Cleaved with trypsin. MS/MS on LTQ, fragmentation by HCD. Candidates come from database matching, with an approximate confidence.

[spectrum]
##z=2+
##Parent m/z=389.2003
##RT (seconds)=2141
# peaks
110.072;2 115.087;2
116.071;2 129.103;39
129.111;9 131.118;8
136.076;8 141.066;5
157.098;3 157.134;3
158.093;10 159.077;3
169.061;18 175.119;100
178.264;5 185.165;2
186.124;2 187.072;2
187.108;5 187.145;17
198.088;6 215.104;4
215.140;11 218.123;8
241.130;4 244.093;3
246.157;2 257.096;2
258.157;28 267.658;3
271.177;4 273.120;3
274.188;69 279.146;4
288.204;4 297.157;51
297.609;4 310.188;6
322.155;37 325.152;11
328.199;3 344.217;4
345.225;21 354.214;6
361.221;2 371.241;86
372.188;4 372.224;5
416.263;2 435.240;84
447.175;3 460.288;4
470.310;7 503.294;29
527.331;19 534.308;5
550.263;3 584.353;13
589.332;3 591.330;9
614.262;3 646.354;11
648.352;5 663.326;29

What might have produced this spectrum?
EGGVLM[Oxidation]R 0.99

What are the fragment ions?
| m/z | ion |
|---|---|
| 158.093 | y1-NH3 |
| 159.077 | a2 |
| 169.061 | b2-H2O |
| 175.119 | y1 |
| 187.072 | b2 |
| 244.093 | b3 |
| 258.157 | y2-CH4SO |
| 267.658 | y4^2 |
| 322.155 | y2 |
| 325.152 | b4-H2O |
| 371.241 | y3-CH4SO |
| 435.240 | y3 |
| 470.310 | y4-CH4SO |
| 527.331 | y5-CH4SO |
| 534.308 | y4 |
| 584.353 | y6-CH4SO |
| 591.330 | y5 |
| 648.352 | y6 |

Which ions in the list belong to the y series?
y1, y2, y3, y4, y5 and y6.

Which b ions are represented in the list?
b2 and b3.

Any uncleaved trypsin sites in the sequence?
None were missed.